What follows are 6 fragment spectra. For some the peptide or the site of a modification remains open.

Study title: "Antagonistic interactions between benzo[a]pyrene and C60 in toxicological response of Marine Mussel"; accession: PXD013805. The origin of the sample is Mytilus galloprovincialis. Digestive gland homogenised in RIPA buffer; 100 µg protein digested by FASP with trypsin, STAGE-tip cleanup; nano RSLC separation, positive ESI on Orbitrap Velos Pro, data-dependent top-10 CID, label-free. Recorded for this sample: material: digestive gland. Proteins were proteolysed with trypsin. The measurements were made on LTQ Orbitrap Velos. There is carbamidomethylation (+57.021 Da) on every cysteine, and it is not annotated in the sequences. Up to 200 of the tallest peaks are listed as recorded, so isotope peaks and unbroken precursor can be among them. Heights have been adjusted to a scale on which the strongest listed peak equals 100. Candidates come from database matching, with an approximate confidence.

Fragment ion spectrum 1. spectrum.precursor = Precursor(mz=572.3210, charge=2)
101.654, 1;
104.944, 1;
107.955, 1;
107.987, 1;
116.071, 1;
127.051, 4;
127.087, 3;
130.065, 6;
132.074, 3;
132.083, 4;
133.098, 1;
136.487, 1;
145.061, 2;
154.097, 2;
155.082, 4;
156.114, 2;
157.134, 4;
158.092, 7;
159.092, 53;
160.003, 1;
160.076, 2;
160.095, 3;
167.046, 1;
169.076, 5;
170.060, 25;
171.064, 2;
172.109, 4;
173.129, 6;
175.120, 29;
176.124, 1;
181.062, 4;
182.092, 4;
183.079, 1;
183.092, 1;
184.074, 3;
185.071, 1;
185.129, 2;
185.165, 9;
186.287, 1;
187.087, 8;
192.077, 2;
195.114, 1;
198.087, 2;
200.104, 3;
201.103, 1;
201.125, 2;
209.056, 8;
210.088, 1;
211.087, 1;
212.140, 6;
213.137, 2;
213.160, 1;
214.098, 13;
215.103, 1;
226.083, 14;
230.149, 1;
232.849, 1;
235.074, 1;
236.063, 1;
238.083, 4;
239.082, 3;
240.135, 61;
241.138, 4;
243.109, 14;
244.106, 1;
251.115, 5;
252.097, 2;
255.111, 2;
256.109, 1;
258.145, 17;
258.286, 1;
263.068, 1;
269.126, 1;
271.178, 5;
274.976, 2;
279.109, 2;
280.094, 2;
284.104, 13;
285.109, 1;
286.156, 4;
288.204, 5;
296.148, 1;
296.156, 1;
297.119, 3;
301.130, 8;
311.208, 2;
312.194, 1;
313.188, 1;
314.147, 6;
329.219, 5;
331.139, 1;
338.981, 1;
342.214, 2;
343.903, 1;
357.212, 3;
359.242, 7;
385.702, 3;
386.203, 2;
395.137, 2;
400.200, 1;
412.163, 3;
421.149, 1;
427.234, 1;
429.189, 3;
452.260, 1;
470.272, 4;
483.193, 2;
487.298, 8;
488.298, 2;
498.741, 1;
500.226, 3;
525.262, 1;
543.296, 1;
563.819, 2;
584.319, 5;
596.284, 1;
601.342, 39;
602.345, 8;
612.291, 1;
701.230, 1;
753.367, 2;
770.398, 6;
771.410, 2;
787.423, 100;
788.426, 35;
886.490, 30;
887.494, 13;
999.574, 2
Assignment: GSLVWNQAIR (prob. 99%)
Precursor error: +6.8 ppm
Intensity explained: 72%
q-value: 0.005
Taxon: Mytilus galloprovincialis
Cleavage: one end was not made by the enzyme
Fragment assignments: 127.051 is b2-H2O, 145.061 is b2, 157.134 is int(AI-CO), 158.092 is y1-NH3, 159.092 is W immonium, 160.095 is W immonium 13C, 172.109 is int(QA-CO), 173.129 is int(SL-CO), 175.120 is y1, 176.124 is y1 13C, 185.129 is int(AI), 185.165 is int(LV-CO), 200.104 is int(QA), 201.125 is int(SL), 213.160 is int(LV), 230.149 is a3, 240.135 is b3-H2O, 241.138 is b3-H2O 13C, 243.109 is int(NQ), 258.145 is b3, 271.178 is y2-NH3, 286.156 is int(VW), 288.204 is y2, 301.130 is int(WN), 313.188 is int(QAI), 314.147 is int(NQA), 329.219 is a4, 342.214 is y3-NH3, 357.212 is b4, 359.242 is y3, 385.702 is y6-NH3^2, 386.203 is y6-NH3^2 13C, 400.200 is int(VWN), 427.234 is int(NQAI), 429.189 is int(WNQ), 470.272 is y4-NH3, 487.298 is y4, 488.298 is y4 13C, 500.226 is int(WNQA), 543.296 is b5, 584.319 is y5-NH3, 601.342 is y5, 602.345 is y5 13C, 770.398 is y6-NH3, 787.423 is y6, 788.426 is y6 13C, 886.490 is y7, 887.494 is y7 13C, 999.574 is y8

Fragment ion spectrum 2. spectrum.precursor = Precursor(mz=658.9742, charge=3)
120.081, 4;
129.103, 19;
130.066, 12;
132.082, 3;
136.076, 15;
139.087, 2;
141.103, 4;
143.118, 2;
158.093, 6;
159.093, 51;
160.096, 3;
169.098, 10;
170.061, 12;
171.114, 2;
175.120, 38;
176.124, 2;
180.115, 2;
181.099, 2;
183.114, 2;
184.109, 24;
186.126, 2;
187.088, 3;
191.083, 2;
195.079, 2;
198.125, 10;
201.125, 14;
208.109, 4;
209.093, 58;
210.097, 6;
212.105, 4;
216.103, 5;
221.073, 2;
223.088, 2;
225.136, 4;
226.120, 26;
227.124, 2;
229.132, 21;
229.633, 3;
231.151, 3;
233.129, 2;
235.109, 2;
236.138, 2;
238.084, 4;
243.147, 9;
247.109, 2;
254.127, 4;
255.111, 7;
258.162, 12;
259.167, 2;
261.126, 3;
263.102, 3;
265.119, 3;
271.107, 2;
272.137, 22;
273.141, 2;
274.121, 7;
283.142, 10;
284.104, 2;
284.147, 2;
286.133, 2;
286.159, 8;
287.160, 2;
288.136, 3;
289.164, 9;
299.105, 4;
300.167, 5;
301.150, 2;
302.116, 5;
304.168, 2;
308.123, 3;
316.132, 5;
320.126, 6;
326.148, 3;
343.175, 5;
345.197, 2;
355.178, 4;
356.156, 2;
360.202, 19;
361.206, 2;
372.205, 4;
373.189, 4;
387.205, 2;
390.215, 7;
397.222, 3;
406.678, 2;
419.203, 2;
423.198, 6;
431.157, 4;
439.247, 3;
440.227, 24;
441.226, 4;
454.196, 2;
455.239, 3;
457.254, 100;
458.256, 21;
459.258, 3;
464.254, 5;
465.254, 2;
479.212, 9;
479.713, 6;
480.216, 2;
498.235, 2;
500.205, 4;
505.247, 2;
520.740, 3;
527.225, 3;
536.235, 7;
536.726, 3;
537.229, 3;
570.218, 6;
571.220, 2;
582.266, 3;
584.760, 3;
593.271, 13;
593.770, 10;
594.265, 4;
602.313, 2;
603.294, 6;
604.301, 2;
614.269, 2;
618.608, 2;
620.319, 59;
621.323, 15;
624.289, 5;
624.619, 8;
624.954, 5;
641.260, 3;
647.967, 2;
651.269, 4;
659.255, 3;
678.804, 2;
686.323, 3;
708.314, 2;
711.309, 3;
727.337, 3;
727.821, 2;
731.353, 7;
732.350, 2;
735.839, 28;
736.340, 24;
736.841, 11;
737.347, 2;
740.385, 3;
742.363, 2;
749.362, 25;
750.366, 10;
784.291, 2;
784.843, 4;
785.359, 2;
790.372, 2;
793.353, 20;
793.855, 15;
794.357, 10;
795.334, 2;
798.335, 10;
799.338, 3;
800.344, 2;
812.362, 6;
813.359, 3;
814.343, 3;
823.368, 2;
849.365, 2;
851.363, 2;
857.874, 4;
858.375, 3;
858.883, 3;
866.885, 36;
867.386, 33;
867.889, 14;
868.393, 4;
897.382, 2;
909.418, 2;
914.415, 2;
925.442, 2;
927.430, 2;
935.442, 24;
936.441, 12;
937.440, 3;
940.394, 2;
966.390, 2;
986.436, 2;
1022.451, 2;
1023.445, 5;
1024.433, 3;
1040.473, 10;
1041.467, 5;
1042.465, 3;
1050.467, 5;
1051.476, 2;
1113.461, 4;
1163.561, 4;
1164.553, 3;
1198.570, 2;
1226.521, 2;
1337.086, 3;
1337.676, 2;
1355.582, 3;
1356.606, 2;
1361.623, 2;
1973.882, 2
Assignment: NKFDGLDLDWEYPANR plus a sodium ion in place of a proton (+21.982 Da), site not determined (prob. 90%)
Taxon: Mytilus galloprovincialis
Fragment assignments: 120.081 is F immonium, 136.076 is Y immonium, 141.103 is int(PA-CO), 143.118 is int(GL-CO), 158.093 is y1-NH3, 159.093 is W immonium, 160.096 is W immonium 13C, 169.098 is int(PA), 171.114 is int(GL), 175.120 is y1, 176.124 is y1 13C, 225.136 is b2-H2O, 226.120 is b2-NH3, 227.124 is b2-NH3 13C, 229.132 is y4^2, 229.633 is y4^2 13C, 233.129 is int(YP-CO), 235.109 is int(FD-CO), 243.147 is b2, 261.126 is int(YP), 263.102 is int(FD), 272.137 is y2-NH3, 273.141 is y2-NH3 13C, 274.121 is int(DW-CO), 283.142 is int(PAN), 284.147 is int(PAN) 13C, 288.136 is int(WE-CO), 289.164 is y2, 302.116 is int(DW), 308.123 is int(GLD(+21.98)), 316.132 is int(WE), 320.126 is int(FDG), 343.175 is y3-NH3, 360.202 is y3, 361.206 is y3 13C, 372.205 is b3-H2O, 373.189 is b3-NH3, 390.215 is b3, 431.157 is int(DWE), 439.247 is y4-H2O, 440.227 is y4-NH3, 441.226 is y4-NH3 13C, 457.254 is y4, 458.256 is y4 13C, 459.258 is y4 13C2, 479.212 is int(LD(+21.98)LD), 480.216 is int(LD(+21.98)LD) 13C, 505.247 is b4, 520.740 is b9^2, 603.294 is y5-NH3, 604.301 is y5-NH3 13C, 620.319 is y5, 621.323 is y5 13C, 731.353 is y6-H2O, 732.350 is y6-H2O 13C, 735.839 is y12^2, 736.340 is y12^2 13C, 736.841 is y12^2 13C2, 737.347 is y12^2 13C3, 749.362 is y6, 750.366 is y6 13C, 784.843 is y13-NH3^2, 793.353 is y13^2, 793.855 is y13^2 13C, 794.357 is y13^2 13C2, 795.334 is b7-NH3, 812.362 is b7, 813.359 is b7 13C, 857.874 is y14-H2O^2, 858.375 is y14-H2O^2 13C, 858.883 is y14-H2O^2 13C2, 866.885 is y14^2, 867.386 is y14^2 13C, 867.889 is y14^2 13C2, 868.393 is y14^2 13C3, 925.442 is b8, 935.442 is y7, 936.441 is y7 13C, 937.440 is y7 13C2, 1023.445 is b9-NH3, 1040.473 is b9, 1050.467 is y8, 1051.476 is y8 13C, 1163.561 is y9

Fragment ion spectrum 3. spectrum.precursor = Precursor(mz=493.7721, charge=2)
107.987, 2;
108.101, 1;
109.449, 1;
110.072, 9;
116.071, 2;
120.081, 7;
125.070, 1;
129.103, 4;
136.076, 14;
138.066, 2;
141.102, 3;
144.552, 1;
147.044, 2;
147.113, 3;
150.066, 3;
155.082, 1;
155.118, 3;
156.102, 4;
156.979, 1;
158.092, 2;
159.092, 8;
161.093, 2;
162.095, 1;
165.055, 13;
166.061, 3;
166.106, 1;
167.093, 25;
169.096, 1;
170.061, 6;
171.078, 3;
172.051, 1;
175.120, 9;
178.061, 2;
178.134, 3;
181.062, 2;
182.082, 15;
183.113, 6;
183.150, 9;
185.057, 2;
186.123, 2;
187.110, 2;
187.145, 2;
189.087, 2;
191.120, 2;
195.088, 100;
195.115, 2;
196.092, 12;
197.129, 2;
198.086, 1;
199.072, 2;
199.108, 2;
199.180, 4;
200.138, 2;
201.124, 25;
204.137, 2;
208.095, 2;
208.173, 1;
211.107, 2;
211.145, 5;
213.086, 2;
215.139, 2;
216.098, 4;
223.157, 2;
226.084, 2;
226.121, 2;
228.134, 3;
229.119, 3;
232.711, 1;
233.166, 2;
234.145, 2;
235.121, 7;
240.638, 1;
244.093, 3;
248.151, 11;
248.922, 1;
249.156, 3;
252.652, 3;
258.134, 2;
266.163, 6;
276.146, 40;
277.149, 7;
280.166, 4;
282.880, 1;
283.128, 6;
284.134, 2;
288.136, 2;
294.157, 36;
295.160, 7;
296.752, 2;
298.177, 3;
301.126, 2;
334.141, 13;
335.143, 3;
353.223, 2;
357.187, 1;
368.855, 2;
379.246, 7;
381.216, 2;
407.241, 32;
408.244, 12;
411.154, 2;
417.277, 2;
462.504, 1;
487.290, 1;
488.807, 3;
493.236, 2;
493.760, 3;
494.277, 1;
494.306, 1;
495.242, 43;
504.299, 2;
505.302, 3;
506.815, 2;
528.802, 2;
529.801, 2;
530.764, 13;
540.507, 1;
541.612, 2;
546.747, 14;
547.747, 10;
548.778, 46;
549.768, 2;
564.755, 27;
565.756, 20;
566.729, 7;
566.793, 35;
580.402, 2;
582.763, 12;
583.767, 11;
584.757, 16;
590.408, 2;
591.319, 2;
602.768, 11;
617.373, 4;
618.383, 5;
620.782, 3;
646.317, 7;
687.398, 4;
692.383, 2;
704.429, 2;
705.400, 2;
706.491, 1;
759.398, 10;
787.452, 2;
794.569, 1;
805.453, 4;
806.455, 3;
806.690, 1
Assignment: HGVIPLSTY (prob. 99%)
Precursor error: +6.4 ppm
Intensity explained: 37%
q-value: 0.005
Taxon: Mytilus galloprovincialis
Cleavage: one end was not made by the enzyme
Fragment assignments: 110.072 is H immonium, 136.076 is Y immonium, 167.093 is a2, 182.082 is y1, 195.088 is b2, 195.115 is b4-H2O^2, 196.092 is b2 13C, 252.652 is b5^2, 266.163 is a3, 276.146 is b3-H2O, 277.149 is b3-H2O 13C, 280.166 is int(PLS-H2O), 283.128 is y2, 284.134 is y2 13C, 294.157 is b3, 295.160 is b3 13C, 298.177 is int(PLS), 379.246 is a4, 407.241 is b4, 408.244 is b4 13C, 504.299 is b5, 617.373 is b6, 787.452 is b8-H2O, 805.453 is b8, 806.455 is b8 13C

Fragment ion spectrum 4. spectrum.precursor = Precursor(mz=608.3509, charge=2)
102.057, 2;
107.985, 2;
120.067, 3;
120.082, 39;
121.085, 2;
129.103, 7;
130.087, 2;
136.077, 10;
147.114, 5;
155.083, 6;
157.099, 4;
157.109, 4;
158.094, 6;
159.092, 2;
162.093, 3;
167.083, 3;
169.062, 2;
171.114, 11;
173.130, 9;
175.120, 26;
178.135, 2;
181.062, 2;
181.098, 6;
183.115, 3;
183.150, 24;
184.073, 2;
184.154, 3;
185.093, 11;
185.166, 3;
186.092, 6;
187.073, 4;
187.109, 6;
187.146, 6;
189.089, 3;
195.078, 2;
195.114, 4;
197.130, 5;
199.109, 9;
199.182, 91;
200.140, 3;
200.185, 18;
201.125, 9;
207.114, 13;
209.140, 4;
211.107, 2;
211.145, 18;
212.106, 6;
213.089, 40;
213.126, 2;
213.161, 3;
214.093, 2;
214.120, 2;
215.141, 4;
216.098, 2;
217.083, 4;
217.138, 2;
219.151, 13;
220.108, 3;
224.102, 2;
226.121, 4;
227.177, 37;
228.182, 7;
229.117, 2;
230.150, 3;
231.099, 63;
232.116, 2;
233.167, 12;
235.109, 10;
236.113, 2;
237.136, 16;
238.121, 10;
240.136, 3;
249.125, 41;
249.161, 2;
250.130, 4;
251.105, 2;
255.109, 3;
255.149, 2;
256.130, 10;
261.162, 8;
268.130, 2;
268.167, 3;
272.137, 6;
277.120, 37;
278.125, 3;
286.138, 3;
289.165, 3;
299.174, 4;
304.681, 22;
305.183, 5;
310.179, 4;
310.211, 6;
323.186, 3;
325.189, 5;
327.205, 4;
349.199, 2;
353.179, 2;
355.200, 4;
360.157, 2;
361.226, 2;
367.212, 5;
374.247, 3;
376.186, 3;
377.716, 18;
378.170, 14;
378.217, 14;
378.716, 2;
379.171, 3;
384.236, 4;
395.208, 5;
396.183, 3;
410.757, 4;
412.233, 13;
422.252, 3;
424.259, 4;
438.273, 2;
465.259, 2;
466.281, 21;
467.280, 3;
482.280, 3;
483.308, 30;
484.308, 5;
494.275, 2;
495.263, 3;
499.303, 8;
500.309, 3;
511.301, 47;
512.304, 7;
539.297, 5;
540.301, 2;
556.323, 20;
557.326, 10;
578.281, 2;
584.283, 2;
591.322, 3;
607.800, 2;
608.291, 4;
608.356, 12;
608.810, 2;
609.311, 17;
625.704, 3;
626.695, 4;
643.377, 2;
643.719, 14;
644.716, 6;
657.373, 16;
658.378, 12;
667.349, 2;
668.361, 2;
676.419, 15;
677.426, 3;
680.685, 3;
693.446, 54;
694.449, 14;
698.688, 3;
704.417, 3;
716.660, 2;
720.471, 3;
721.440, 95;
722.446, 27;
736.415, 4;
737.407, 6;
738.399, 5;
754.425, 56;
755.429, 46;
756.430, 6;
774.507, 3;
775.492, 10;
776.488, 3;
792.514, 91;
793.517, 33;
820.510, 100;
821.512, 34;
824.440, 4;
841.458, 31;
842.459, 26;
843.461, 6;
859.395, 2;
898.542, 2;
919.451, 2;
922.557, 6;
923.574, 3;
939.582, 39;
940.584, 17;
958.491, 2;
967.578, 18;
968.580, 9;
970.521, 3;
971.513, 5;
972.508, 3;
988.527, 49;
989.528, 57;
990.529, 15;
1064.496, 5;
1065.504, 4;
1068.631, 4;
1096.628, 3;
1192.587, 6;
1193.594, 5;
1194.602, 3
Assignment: LIFSPTGPLNR selected as M+1 (prob. 99%)
Intensity explained: 32%
Fragment assignments: 120.082 is F immonium, 121.085 is F immonium 13C, 157.109 is y1-H2O, 158.094 is y1-NH3, 175.120 is y1, 199.182 is a2, 200.185 is a2 13C, 227.177 is b2, 228.182 is b2 13C, 238.121 is int(PTG-H2O), 256.130 is int(PTG), 268.167 is int(GPL), 272.137 is y2-NH3, 289.165 is y2, 325.189 is int(PLN), 374.247 is b3, 377.716 is y7^2, 378.217 is y7^2 13C, 378.716 is y7^2 13C2, 384.236 is y3-H2O, 482.280 is y4-NH3, 499.303 is y4, 500.309 is y4 13C, 539.297 is y5-NH3, 540.301 is y5-NH3 13C, 556.323 is y5, 557.326 is y5 13C, 657.373 is y6, 658.378 is y6 13C, 736.415 is y7-H2O, 754.425 is y7, 755.429 is y7 13C, 756.430 is y7 13C2, 841.458 is y8, 842.459 is y8 13C, 843.461 is y8 13C2, 970.521 is y9-H2O, 988.527 is y9, 989.528 is y9 13C, 990.529 is y9 13C2

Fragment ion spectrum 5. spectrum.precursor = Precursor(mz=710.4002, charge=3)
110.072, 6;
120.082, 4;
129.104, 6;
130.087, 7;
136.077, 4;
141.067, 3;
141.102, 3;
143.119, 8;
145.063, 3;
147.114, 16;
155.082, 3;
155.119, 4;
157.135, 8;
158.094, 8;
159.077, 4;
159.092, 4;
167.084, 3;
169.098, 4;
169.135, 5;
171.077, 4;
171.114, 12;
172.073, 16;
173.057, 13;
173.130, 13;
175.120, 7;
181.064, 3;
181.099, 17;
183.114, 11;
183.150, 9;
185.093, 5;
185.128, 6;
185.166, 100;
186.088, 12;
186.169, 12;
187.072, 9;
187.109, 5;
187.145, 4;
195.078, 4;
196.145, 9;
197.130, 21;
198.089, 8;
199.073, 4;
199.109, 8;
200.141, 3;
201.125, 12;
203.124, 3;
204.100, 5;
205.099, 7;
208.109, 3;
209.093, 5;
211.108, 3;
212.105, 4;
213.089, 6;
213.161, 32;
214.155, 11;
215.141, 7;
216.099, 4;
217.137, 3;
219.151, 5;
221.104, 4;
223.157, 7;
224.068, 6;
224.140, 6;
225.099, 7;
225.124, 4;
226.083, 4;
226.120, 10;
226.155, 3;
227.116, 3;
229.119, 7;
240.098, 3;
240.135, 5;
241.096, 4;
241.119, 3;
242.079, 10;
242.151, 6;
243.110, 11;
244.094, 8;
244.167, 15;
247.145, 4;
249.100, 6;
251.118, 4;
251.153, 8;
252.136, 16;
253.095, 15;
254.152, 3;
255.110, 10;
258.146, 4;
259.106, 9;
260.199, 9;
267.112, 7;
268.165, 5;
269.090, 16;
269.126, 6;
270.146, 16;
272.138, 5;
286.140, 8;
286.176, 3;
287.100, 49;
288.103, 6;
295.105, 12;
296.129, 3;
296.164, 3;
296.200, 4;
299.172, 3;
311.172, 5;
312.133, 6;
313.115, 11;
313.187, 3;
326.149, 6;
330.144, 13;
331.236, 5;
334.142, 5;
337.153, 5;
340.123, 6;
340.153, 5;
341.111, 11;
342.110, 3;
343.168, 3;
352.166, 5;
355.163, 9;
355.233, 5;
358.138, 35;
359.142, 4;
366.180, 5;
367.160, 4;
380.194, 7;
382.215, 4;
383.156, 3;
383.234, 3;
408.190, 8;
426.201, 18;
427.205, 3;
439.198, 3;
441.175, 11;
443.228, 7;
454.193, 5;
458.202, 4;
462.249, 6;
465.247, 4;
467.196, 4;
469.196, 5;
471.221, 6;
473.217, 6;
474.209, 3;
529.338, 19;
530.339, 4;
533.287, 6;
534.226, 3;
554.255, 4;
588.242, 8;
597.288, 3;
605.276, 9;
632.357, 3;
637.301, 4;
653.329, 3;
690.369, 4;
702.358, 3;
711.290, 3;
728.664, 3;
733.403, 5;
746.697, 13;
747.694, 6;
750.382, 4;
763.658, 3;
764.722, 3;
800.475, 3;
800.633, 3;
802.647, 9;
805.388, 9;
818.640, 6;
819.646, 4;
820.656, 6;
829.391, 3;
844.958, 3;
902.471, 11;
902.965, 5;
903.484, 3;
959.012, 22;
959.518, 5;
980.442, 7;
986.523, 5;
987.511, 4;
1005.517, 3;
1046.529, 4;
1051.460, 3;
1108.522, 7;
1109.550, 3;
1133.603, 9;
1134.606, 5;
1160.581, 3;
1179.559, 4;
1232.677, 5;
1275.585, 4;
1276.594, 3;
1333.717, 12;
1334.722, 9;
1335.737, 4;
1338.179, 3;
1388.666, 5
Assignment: LVIN(+0.98)GNAITVFGERDPTAIK (prob. 75%); or LVINGN(+0.98)AITVFGERDPTAIK (prob. 15%)
Fragment assignments, assuming the first: 120.082 is F immonium, 129.104 is y1-H2O, 130.087 is y1-NH3, 147.114 is y1, 185.166 is a2, 186.169 is a2 13C, 213.161 is b2, 243.110 is int(GNA), 252.136 is int(PTA-H2O), 260.199 is y2, 268.165 is int(AIT-H2O), 270.146 is int(PTA), 286.140 is int(IN(+0.98)G), 286.176 is int(AIT), 287.100 is int(N(+0.98)GN), 288.103 is int(N(+0.98)GN) 13C, 299.172 is int(NAI), 331.236 is y3, 334.142 is int(FGE), 358.138 is int(N(+0.98)GNA), 359.142 is int(N(+0.98)GNA) 13C, 383.234 is int(PTAI), 458.202 is int(GERD), 529.338 is y5, 530.339 is y5 13C, 800.475 is y7, 844.958 is y16^2, 902.471 is y17^2, 902.965 is y17^2 13C, 959.012 is y18^2, 959.518 is y18^2 13C, 986.523 is y9, 1133.603 is y10, 1134.606 is y10 13C, 1232.677 is y11, 1333.717 is y12, 1334.722 is y12 13C, 1335.737 is y12 13C2

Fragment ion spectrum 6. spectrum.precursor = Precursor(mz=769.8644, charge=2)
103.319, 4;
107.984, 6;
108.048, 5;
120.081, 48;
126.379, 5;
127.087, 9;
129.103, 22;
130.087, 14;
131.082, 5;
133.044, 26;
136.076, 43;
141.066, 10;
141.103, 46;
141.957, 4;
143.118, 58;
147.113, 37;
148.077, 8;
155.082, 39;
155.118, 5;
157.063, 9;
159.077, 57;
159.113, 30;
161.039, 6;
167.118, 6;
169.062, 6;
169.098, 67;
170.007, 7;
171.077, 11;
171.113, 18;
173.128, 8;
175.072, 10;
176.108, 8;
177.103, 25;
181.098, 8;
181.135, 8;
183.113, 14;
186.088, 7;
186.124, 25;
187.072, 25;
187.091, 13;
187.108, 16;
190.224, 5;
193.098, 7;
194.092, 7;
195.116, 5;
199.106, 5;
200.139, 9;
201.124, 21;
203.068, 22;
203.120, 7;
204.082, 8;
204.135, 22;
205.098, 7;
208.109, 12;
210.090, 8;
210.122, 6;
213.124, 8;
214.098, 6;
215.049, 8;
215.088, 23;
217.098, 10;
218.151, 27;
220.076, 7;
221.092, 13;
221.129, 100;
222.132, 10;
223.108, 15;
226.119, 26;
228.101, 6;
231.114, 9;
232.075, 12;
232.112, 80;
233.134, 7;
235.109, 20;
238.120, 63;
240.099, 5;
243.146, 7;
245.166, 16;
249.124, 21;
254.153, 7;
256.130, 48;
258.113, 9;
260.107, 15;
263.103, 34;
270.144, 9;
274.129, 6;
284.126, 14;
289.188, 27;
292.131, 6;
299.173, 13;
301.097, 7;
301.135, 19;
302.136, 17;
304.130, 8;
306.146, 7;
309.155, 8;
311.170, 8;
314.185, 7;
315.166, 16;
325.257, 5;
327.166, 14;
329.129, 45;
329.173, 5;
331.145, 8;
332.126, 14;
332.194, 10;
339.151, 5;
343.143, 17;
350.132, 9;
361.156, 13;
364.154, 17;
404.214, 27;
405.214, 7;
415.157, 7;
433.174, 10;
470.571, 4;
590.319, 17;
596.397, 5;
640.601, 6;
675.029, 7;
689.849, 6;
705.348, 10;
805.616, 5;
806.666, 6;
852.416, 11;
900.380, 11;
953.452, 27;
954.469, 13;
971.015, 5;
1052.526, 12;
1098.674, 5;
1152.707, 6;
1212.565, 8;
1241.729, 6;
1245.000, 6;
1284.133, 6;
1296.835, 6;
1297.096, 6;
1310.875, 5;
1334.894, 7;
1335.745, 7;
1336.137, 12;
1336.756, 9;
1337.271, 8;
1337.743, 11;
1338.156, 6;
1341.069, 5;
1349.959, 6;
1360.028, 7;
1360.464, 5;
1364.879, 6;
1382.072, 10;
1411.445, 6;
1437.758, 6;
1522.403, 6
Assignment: TGPACVTFDSVDAAK (prob. 75%)
Fragment assignments: 120.081 is F immonium, 129.103 is y1-H2O, 130.087 is y1-NH3, 131.082 is a2, 133.044 is C(cam) immonium, 141.066 is b2-H2O, 147.113 is y1, 159.077 is b2, 200.139 is y2-H2O, 201.124 is y2-NH3, 218.151 is y2, 226.119 is int(GPA), 238.120 is b3-H2O, 256.130 is b3, 284.126 is int(DSV-H2O), 289.188 is y3, 299.173 is a4, 302.136 is int(DSV), 309.155 is b4-H2O, 327.166 is b4, 329.129 is int(PAC), 331.145 is int(ACV), 343.143 is int(CVT-H2O), 361.156 is int(CVT), 364.154 is int(TFD), 404.214 is y4, 405.214 is y4 13C, 590.319 is y6, 705.348 is y7, 852.416 is y8, 953.452 is y9, 1052.526 is y10, 1212.565 is y11